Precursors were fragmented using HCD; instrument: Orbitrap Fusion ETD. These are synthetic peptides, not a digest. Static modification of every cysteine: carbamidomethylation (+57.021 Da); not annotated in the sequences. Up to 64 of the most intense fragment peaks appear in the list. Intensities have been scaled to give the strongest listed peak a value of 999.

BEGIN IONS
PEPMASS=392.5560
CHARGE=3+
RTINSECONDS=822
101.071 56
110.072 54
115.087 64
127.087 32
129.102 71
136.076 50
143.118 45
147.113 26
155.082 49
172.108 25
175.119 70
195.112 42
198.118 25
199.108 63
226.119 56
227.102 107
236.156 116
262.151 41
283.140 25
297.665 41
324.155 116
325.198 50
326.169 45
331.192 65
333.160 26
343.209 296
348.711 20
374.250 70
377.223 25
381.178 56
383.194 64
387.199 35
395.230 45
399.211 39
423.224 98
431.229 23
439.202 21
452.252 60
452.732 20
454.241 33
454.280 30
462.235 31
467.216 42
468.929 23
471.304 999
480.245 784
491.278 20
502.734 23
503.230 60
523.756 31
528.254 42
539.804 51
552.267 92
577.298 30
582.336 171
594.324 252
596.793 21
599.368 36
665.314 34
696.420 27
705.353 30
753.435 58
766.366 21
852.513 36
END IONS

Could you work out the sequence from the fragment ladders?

The precursor ion (m/z 392.5560, charge 3+) has a neutral mass of 1174.646 Da.

y ladder (C-terminus first), start = water + proton (19.018):
y1 147.113: +128.095 = K
y3 374.250: +227.137 = a gap (could be A + R, or L/I + N, or Q + V, in either order)
y4 471.304: +97.054 = P
y5 599.368: +128.064 = Q
y6 696.420: +97.052 = P
y7 753.435: +57.015 = G
y8 852.513: +99.078 = V
Interval from the last y ion to the full peptide (MH+): 323.14 = a gap (could be H + W, in either order)

b ions, from the N-terminus, starting at a proton (1.007):
b2 195.112: +194.105 = a gap consistent with P + P
b3 324.155: +129.043 = E
b4 423.224: +99.069 = V
b5 480.245: +57.021 = G
b6 577.298: +97.053 = P
b7 705.353: +128.055 = Q

From these steps alone: [194.105 Da]EVGPQP[227.137 Da]K.

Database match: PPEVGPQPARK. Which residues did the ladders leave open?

- PP: calculated 194.106, observed 194.105
- AR: calculated 227.138, observed 227.137
Whole peptide: calculated 1174.646 Da, measured 1174.646.

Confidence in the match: 99%
Peak labels: 101.07 [imm Q] | 127.09 [int GP-CO] | 129.10 [y1-H2O] | 147.11 [y1] | 155.08 [int GP] | 195.11 [b2] | 199.11 [int PE-CO] | 226.12 [int PQ] | 227.10 [int PE] | 236.16 [y4^2+] | 283.14 [int GPQ] | 324.16 [b3] | 325.20 [int PAR] | 326.17 [int PEV] | 348.71 [y6^2+] | 374.25 [y3] | 377.22 [y7^2+] | 383.19 [int PEVG] | 395.23 [a4] | 423.22 [b4] | 452.25 [a5] | 454.28 [y4-NH3] | 462.24 [b5-H2O] | 471.30 [y4] | 480.25 [b5] | 491.28 [y9^2+] | 539.80 [y10^2+] | 577.30 [b6] | 582.34 [y5-NH3] | 599.37 [y5] | 696.42 [y6] | 705.35 [b7] | 753.44 [y7] | 852.51 [y8]